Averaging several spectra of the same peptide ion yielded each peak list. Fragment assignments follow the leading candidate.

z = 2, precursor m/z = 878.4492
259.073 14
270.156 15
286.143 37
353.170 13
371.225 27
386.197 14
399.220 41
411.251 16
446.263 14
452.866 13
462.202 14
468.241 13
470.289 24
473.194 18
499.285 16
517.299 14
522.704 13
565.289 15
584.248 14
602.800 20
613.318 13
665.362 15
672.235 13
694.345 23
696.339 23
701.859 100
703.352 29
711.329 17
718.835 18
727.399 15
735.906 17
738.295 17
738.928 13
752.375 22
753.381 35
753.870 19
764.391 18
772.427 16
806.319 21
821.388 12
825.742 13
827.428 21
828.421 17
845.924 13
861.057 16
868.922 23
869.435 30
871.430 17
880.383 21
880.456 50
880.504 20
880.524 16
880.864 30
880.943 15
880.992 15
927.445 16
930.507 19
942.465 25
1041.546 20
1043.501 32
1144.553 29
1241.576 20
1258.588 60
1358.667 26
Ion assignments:
y4: 446.263
y5: 517.299
y7: 827.428
y8: 942.465
y9: 1043.501
y10: 1144.553
y11: 1258.588
b3: 286.143
b4: 399.220
y5-H2O: 499.285
y11-NH3: 1241.576
b7-NH3: 696.339
a4: 371.225
p-H2O(2+): 869.435
y7 iso1: 828.421
Interpretation: GIDIVNTTDYFALASR, 99%
Theoretical neutral mass: 1754.8839 Da
Explained intensity: 29%
Backbone bonds with an ion: 9 of 15
Residues the ladder does not order: G1-D3, Y10-F11, L13-R16

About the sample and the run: In terms of species, the sample is from Zea mays. Precursors were fragmented using CID.